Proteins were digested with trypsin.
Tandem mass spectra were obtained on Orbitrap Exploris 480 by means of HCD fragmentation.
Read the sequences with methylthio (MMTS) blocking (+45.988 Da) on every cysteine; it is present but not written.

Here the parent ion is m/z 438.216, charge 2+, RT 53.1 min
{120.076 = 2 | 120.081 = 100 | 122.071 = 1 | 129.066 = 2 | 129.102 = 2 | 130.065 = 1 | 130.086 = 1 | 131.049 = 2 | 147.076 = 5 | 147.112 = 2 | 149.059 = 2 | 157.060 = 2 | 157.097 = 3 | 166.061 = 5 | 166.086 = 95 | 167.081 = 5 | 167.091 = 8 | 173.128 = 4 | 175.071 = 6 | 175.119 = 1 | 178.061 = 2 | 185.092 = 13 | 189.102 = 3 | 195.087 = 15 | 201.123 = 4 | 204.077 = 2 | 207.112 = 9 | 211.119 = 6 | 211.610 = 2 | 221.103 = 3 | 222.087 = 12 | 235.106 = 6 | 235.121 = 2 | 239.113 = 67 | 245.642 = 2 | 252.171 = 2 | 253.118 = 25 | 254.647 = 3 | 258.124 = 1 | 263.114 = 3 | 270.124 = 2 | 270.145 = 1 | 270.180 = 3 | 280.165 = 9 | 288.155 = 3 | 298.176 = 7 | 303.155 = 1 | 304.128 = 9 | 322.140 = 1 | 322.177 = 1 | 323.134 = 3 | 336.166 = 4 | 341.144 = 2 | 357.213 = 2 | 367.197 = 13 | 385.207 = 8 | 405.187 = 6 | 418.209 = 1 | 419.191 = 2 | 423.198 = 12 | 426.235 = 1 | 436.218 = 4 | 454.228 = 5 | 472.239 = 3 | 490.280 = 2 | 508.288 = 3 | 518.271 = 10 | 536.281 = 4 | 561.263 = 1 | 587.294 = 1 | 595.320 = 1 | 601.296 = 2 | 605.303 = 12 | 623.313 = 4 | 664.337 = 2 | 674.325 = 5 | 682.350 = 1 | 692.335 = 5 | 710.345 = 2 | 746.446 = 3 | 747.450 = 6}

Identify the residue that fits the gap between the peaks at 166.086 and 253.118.
The spacing comes out at 87.032. That corresponds to serine (S), residue mass 87.032.

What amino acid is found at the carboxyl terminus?
Phenylalanine [F].

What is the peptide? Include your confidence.
THPSISSF, 0.99

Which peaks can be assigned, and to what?
Imm-F = 120.081, int. SS-CO = 147.076, int. SS-H2O = 157.060, int. PS-CO = 157.097, y1 = 166.086, int. PS-H2O = 167.081, y1 13C = 167.091, int. SI-CO = 173.128, int. SS = 175.071, int. PS = 185.092, int. SI = 201.123, a2 = 211.119, b2-H2O = 221.103, y2-H2O = 235.106, b2 = 239.113, y2 = 253.118, int. SIS-H2O = 270.145, int. PSI-H2O = 280.165, int. SIS = 288.155, int. PSI = 298.176, b6-H2O++ = 303.155, y3-H2O = 322.140, b3 = 336.166, int. PSIS = 385.207, b4-H2O = 405.187, b4 = 423.198, int. PSISS = 472.239, a5 = 508.288, b5-H2O = 518.271, b5 = 536.281, a6 = 595.320, b6-H2O = 605.303, b6 = 623.313, a7 = 682.350, b7-H2O = 692.335, b7 = 710.345